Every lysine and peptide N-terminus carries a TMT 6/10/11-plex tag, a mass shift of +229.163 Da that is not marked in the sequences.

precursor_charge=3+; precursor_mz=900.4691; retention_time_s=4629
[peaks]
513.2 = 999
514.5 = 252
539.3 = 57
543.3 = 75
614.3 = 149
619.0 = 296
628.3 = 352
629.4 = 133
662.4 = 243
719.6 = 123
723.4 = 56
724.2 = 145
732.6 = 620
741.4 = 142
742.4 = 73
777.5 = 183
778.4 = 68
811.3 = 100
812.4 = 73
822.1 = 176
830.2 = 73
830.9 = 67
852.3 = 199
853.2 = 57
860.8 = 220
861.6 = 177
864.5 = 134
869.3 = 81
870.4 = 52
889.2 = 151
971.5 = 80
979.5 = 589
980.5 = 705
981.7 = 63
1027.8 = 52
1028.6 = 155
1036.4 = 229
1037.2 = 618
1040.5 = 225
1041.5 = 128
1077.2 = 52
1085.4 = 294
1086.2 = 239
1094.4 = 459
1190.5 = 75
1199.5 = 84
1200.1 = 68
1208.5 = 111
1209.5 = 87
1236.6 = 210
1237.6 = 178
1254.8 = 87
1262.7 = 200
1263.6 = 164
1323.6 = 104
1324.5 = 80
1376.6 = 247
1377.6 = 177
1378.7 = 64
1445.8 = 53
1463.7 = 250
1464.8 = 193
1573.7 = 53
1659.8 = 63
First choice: SLLAYSDPWNSPVGNQLDPIQR
Probability correct: 99%
Other candidates: none close
Modifications: only the fixed ones | Formula: C118[13C]4H188N31[15N]O37 | Calculated monoisotopic mass: 2698.3918 Da | Precursor error: -2.3 ppm | Intensity explained: 63% | Cleavages seen: 14 of 21 | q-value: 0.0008 | Source protein: Ran-binding protein 9 (RANBP9, Q96S59) | Position in protein: 653-674 | Taxon: Homo sapiens
Fragment matches: 513.2: y4 | 543.3: b3 | 614.3: b4 | 619.0: y11²⁺ | 628.3: y5 | 629.4: y5+i | 662.4: y12²⁺ | 719.6: y13²⁺ | 732.6: b11²⁺ | 741.4: y6 | 742.4: y6+i | 777.5: b5 | 778.4: b5+i | 830.9: b13²⁺ | 860.8: y15²⁺ | 864.5: b6 | 869.3: y7 | 870.4: y7+i | 979.5: b7 | 1036.4: b17²⁺ | 1040.5: y9 | 1041.5: y9+i | 1094.4: b18²⁺ | 1199.5: b20²⁺ | 1236.6: y11 | 1237.6: y11+i | 1262.7: b9 | 1263.6: b9+i | 1323.6: y12 | 1324.5: y12+i | 1376.6: b10 | 1377.6: b10+i | 1463.7: b11 | 1464.8: b11+i | 1659.8: b13

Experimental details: Organism(s): Homo sapiens. The sample was digested using trypsin. Instrument: LTQ Orbitrap; fragmentation: CID. Expect fragment mass errors of up to 0.5 m/z.